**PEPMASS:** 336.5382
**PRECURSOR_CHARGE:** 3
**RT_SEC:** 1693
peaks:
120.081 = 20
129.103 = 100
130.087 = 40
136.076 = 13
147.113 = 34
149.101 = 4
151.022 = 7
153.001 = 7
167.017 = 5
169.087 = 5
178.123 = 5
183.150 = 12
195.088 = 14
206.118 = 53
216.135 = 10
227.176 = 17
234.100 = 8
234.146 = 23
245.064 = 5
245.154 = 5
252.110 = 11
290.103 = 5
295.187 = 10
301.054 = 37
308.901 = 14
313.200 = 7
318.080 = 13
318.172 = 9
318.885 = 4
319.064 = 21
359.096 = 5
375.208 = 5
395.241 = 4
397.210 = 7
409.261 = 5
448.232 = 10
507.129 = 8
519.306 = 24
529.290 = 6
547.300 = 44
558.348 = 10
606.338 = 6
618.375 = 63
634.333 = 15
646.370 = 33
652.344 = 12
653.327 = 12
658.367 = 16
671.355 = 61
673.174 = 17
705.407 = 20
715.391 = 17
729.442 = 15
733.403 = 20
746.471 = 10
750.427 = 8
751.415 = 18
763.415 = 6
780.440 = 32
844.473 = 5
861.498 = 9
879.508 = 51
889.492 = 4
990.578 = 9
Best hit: KVGRFSVSK
ID confidence: 99%
Competing matches: none
PTMs: none | Monoisotopic mass: 1006.5924 Da | Precursor error: +0.4 ppm | Share of listed intensity explained: 35% | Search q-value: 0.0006 | Protein match: Serine/threonine-protein kinase WNK1 (WNK1, Q9H4A3) | Protein's organism: Homo sapiens | Precursor neutral mass: 1006.593 Da
Fragment ions:
120.081: imm(F)
129.103: y1-H2O
130.087: y1-NH3
147.113: y1
216.135: y2-H2O
234.146: y2
313.200: internal VGR
448.232: internal GRFS
658.367: b6-NH3
705.407: y6-H2O
763.415: y7-NH3
780.440: y7
844.473: b8-NH3
861.498: b8
879.508: y8

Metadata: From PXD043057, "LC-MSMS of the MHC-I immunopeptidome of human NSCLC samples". The sample originates from Homo sapiens. Recorded for this sample: material: lung tumor tissue; clinical group: non-small cell lung carcinoma; extract: MHC class I immunoprecipitation (W6/32), eluted peptides. No protease was used to prepare these peptides. The instrument in this experiment was orbitrap.